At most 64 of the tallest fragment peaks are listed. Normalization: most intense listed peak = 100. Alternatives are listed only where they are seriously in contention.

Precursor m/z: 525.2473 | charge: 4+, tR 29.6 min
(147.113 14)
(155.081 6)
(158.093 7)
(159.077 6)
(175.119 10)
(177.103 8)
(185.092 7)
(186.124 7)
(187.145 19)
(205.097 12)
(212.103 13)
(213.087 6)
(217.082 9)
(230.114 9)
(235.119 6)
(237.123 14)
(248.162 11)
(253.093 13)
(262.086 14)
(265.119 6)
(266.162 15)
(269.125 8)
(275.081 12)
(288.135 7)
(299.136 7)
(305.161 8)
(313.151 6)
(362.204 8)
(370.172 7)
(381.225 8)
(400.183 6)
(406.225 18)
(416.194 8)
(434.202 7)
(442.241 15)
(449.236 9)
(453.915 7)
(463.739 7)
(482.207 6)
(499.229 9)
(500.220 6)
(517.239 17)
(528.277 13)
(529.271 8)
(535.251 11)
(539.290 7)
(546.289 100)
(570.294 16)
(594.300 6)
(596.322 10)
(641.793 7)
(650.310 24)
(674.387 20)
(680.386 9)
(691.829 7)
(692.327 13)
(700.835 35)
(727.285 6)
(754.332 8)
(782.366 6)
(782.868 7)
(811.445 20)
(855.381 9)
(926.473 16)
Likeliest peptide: FGTQTYTC[Carbamidomethyl]NVDHKPSNTK - secure
Modified residues: carbamidomethylation on C8
Share of listed intensity explained: 72%
Backbone bonds with an ion: 14 of 17
Organism: Homo sapiens
Measured neutral mass: 2096.960 Da
Fragment assignments: [(546.289, "y5"), (700.835, "y12^2+"), (650.310, "y11^2+"), (674.387, "y6"), (811.445, "y7"), (406.225, "y7^2+"), (517.239, "b5-H2O"), (926.473, "y8"), (570.294, "y10^2+"), (266.162, "internal HK"), (147.113, "y1"), (237.123, "internal TY-CO"), (262.086, "internal TC[Carbamidomethyl]"), (692.327, "y12-NH3^2+"), (212.103, "internal TQ-H2O"), (253.093, "internal DH"), (528.277, "y5-H2O"), (275.081, "internal C[Carbamidomethyl]N"), (205.097, "b2"), (248.162, "y2"), (535.251, "b5"), (449.236, "y4"), (230.114, "internal TQ"), (177.103, "a2"), (416.194, "b4-H2O"), (362.204, "y3"), (185.092, "internal PS"), (641.793, "y11-NH3^2+"), (299.136, "internal PSN"), (463.739, "y8^2+"), (782.868, "y13^2+ isotope"), (691.829, "y12-H2O^2+"), (434.202, "b4"), (288.135, "b3-H2O"), (159.077, "internal GT"), (265.119, "internal TY"), (782.366, "y13^2+"), (400.183, "internal PSNT")]

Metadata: Sample source (organism): Homo sapiens. Sample details: material: colon mucosa biopsy; clinical group: rheumatoid arthritis, gastrointestinal healthy; method: label-free LC-MS/MS, Q Exactive Plus, positive DDA. Ion dissociation was performed by HCD.